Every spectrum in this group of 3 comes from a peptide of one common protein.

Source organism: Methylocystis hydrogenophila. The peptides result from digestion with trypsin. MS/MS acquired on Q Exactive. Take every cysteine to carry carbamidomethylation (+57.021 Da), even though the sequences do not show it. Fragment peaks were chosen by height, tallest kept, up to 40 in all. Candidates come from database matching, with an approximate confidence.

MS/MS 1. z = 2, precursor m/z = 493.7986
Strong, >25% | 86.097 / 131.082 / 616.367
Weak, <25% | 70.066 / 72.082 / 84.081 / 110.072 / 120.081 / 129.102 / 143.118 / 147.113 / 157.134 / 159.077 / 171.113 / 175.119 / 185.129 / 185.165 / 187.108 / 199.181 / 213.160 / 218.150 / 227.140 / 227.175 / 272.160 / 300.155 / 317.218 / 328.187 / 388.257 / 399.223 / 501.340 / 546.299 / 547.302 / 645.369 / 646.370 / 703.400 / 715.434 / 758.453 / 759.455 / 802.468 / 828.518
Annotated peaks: y1+ +K (147.113) | y2+ +A (218.150) | y3+ +V (317.218) | y4+ +A (388.257) | y5+ +L (501.340) | y6+ +D (616.367) | y7+ +V (715.434) | y8+ +L (828.518) | b2+ +SA (159.077) | b3+ +L (272.160) | y1-H2O+ (129.102) | a2+ (131.082) | int. AV-CO (143.118) | int. AL-CO (157.134) | int. AV (171.113) | int. AL (185.129) | int. LV-CO (185.165) | int. LV (213.160) | int. DLA (300.155) | int. LVD (328.187) | int. ALVD (399.223) | immonium V (72.082) | immonium K-NH3 (84.081) | immonium L/I (86.097)
What it could be:
  SALVDLAVAK [99%]

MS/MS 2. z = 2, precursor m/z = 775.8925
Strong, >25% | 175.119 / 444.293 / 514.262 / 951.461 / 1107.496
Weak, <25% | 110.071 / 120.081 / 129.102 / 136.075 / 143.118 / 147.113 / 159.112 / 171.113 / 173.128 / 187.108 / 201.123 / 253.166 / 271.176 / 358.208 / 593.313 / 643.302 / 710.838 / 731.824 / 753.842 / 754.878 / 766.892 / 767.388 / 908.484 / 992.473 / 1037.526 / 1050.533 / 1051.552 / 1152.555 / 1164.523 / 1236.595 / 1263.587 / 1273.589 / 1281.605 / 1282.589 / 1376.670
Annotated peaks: y1+ +R (175.119) | y4+ +GVL (444.293) | y8+ (908.484) | y9+ +E (1037.526) | y10+ +D (1152.555) | y11+ +E (1281.605) | b4+ (514.262) | b5+ +E (643.302) | b8+ +SYV (992.473) | b9+ +D (1107.496) | b10+ +G (1164.523) | b11+ +V (1263.587) | b12+ +L (1376.670) | y2-NH3+ (271.176) | y12-NH3++ (710.838) | b2-NH3+ (253.166) | precursor-H2O++ (766.892) | precursor-NH3++ (767.388) | immonium Y (136.075)
What it could be:
  IREDESYVDGVLR [99%]

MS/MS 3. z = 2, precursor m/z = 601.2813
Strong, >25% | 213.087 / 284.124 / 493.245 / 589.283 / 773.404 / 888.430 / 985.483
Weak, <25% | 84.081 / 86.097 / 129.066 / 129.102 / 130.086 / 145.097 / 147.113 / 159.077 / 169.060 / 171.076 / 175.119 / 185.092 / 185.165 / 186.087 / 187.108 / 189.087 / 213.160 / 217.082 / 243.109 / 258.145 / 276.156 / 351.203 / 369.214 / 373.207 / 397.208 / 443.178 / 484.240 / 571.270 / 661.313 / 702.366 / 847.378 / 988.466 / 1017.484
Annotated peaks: y1+ +K (147.113) | y2+ +E (276.156) | y5+ +PSE (589.283) | y6+ +L (702.366) | y7+ +A (773.404) | y8+ +D (888.430) | y9+ +P (985.483) | y9++ (493.245) | b2+ +TD (217.082) | y1-H2O+ (129.102) | y1-NH3+ (130.086) | y2-H2O+ (258.145) | y5-H2O+ (571.270) | y9-H2O++ (484.240) | a2+ (189.087) | int. PS (185.092) | int. DP (213.087) | int. PDA (284.124) | int. ALPS (369.214) | int. PDAL (397.208) | int. PSEE (443.178) | immonium K-NH3 (84.081) | immonium L/I (86.097)
What it could be:
  TDPDALPSEEK [99%]

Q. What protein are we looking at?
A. Tryptophan--tRNA ligase (trpS, A0ABX6EJY2, Methylocystis rosea).

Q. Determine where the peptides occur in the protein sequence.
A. TDPDALPSEEK (237-247), SALVDLAVAK (287-296), IREDESYVDGVLR (307-319).

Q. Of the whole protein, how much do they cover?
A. The sequence coverage is 34 of 344 residues, equal to 10%.